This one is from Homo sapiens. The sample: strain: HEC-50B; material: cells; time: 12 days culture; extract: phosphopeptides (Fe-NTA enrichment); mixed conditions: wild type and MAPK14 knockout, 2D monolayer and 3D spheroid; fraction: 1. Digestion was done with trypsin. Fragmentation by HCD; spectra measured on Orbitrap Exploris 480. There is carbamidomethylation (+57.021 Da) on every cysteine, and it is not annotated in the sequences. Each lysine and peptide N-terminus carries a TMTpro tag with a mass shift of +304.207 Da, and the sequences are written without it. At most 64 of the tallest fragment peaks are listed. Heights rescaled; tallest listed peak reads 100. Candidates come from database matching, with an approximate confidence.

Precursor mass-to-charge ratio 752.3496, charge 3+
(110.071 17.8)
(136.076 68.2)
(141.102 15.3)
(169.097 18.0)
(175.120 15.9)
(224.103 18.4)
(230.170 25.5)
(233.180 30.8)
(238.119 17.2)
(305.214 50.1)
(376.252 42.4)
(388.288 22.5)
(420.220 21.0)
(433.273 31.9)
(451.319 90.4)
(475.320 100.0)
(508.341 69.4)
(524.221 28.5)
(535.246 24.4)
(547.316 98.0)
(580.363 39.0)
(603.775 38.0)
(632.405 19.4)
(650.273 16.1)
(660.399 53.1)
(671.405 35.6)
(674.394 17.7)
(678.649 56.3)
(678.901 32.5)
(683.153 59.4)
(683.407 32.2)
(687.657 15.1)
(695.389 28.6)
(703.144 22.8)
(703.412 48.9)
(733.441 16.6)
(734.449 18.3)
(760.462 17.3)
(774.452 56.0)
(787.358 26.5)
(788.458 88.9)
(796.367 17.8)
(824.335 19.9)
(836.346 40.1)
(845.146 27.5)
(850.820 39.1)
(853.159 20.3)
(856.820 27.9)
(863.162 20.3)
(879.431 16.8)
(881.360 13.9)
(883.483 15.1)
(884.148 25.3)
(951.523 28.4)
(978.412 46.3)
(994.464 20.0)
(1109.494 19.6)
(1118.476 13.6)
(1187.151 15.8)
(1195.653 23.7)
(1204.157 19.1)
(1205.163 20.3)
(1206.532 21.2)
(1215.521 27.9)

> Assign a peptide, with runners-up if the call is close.
QNLQYPDDS[Phospho]DDEK (confidence 99%)

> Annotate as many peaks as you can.
ion	m/z
imm Y	136.076
whole tag	305.214
b1	433.273
y1	451.319
b2	547.316
y2	580.363
y8-H3PO4(2+)	603.775
a3	632.405
b3	660.399
y3	695.389
a4	760.462
b4	788.458
y5-H3PO4	879.431
b5	951.523
y6-H3PO4	994.464
y7-H3PO4	1109.494

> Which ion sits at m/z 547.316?
Peak m/z 547.316 -> b2: the first 2 residues (QN), charge 1+.

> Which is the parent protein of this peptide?
Nectin-1 (NECTIN1, Q15223), residues 414 to 426.

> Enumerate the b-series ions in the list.
b1, b2, b3, b4 and b5.